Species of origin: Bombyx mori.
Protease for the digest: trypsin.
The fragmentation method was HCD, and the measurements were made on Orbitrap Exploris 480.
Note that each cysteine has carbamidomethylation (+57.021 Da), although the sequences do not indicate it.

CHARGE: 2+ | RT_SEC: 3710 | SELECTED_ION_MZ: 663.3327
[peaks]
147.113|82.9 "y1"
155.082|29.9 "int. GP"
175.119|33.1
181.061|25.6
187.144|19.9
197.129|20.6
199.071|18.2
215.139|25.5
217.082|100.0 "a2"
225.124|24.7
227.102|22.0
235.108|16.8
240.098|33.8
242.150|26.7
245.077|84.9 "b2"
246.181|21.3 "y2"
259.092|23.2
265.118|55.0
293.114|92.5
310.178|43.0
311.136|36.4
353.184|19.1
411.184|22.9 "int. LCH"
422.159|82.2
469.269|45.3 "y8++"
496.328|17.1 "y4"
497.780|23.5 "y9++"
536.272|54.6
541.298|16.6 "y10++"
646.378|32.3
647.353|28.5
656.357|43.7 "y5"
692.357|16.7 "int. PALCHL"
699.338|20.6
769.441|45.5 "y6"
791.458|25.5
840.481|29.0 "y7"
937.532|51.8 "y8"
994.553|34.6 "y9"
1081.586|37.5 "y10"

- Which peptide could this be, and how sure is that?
  DESGPALCHLVK
Posterior probability: 0.99

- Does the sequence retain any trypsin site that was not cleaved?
  Zero.

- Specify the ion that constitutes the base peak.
  m/z 217.082 is identified as a2, representing the first 2 residues (DE), charge 1+, minus CO.